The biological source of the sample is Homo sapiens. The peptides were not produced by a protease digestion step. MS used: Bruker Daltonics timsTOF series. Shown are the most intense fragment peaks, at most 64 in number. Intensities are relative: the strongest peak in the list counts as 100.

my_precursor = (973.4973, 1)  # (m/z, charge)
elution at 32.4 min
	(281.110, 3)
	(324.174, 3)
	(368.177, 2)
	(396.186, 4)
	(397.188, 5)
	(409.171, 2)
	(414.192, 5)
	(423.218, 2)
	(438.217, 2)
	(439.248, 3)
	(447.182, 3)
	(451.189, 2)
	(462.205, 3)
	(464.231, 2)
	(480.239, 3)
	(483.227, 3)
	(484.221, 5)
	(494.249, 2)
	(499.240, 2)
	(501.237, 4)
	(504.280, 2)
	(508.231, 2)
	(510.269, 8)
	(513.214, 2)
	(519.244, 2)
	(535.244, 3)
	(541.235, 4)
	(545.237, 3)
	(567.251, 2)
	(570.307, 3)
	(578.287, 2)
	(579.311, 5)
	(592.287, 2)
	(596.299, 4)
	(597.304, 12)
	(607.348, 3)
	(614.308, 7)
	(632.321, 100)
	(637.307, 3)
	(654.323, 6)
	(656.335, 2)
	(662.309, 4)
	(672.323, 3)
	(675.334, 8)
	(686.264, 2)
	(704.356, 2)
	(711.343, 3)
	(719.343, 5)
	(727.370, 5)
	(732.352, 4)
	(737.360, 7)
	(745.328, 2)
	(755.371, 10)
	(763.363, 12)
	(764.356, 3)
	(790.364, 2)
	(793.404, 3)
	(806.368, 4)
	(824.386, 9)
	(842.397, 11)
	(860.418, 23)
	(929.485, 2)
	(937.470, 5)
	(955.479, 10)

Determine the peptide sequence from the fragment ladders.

Precursor m/z 973.4973, charge 1+, neutral mass 972.490 Da.

y ions read from the C-terminal end; the starting point is water plus a proton (19.018):
y ion 464.231: +445.213 = a stretch of undetermined residues
y ion 632.321: +168.090 = a gap, perhaps A + P
y ion 763.363: +131.042 = M
y ion 860.418: +97.055 = P
Step from the last y ion to MH+: 113.08 = L/I

b series, read from the N-terminus, beginning at a proton (1.007):
b ion 510.269: +509.262 = a stretch of undetermined residues
b ion 597.304: +87.035 = S
b ion 654.323: +57.019 = G
b ion 755.371: +101.048 = T
b ion 842.397: +87.026 = S
Interval from the last b ion to the full peptide (MH+ less H2O): 113.09 = L/I

Sequence with mass gaps: LPM[168.090 Da]SGTSL. L = Leu or Ile.

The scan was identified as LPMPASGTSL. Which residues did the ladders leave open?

Gap 168.090 -> PA (168.090)
Peptide mass: 972.495 Da (calculated).

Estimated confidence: 99%
Fragment ions:
int PMPA	397.188
int PASGT	414.192
y5	464.231
int PMPAS	484.221
b5	510.269
int PMPASG	541.235
b6	597.304
y7-H2O	614.308
y7	632.321
b7	654.323
a8	727.370
b8-H2O	737.360
b8	755.371
y8	763.363
y8 13C	764.356
b9-H2O	824.386
b9	842.397
y9	860.418
precursor-H2O	955.479
Likely co-fragmented peptide: LEGPPLDAY [z=1] - y5 578.287, b6 607.348, y6 675.334, y7 732.352, b8 793.404